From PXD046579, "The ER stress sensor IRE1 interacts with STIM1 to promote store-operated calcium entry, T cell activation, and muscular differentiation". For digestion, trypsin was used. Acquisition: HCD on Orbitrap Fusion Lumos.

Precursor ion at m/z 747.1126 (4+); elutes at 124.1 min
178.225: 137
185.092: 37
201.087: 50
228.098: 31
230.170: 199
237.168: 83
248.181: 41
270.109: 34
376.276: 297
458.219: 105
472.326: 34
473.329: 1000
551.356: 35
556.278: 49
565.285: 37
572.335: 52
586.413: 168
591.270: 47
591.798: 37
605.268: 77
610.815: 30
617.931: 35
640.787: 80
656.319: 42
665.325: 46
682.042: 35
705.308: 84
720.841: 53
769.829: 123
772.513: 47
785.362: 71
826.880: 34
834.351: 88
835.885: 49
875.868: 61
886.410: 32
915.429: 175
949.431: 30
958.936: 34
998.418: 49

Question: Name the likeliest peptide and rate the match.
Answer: [TMT6plex]-RADNC[Carbamidomethyl]S[Phospho]PVAEEETTGSAESVLPK[TMT6plex]
Assignment confidence: 99%

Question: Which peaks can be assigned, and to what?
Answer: 201.087 [internal AE], 230.170 [whole tag], 237.168 [y2++], 376.276 [y1], 458.219 [b6-H3PO4++], 473.329 [y2], 556.278 [b8-H3PO4++], 572.335 [b3], 586.413 [y3], 591.798 [b9-H3PO4++], 605.268 [b8++], 640.787 [b9++], 656.319 [b10-H3PO4++], 705.308 [b10++], 720.841 [b11-H3PO4++], 769.829 [b11++], 772.513 [y5], 785.362 [b12-H3PO4++], 834.351 [b12++], 835.885 [b13-H3PO4++], 875.868 [b13-H2O++], 886.410 [b14-H3PO4++], 915.429 [b6-H3PO4], 998.418 [b16-H2O++]

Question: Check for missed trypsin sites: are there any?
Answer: 1 found, after R1.

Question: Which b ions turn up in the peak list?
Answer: b3, b8, b9, b10, b11 and b12.

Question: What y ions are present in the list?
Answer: y1, y2, y3 and y5.